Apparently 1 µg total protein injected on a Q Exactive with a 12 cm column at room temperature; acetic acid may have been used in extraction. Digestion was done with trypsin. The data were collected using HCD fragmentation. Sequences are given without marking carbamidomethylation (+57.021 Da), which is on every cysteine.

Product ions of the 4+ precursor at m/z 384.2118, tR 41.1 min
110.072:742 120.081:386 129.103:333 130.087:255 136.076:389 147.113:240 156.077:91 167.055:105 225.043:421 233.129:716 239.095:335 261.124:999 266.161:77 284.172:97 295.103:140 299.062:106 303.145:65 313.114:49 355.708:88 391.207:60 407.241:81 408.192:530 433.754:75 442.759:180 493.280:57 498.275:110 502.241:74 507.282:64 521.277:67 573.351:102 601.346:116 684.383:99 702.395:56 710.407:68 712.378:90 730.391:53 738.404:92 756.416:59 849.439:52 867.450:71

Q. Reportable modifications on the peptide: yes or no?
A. Modifications to report: none.

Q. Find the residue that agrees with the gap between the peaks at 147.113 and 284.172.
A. The interval measures 137.059 and matches histidine (H), residue mass 137.059.

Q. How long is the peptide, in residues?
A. 12 amino acid residues.

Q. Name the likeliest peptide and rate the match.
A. {"PYFLEAYRPLHK": "99%"}

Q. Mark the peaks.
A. 110.072 -> Imm-H; 120.081 -> Imm-F; 129.103 -> y1-H2O; 130.087 -> y1-NH3; 136.076 -> Imm-Y; 147.113 -> y1; 233.129 -> a2; 261.124 -> b2; 266.161 -> y2-H2O; 284.172 -> y2; 391.207 -> int(AYR); 407.241 -> y6²⁺; 408.192 -> b3; 442.759 -> y7²⁺; 493.280 -> a4; 498.275 -> y8-H2O²⁺; 507.282 -> y8²⁺; 521.277 -> b4

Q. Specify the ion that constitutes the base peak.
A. m/z 261.124 is assigned as b2, that is, the first 2 residues (PY), charge 1+.

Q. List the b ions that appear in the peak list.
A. b2, b3 and b4.

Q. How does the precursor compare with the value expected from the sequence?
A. The expected m/z is 384.2108, making the error +2.7 ppm.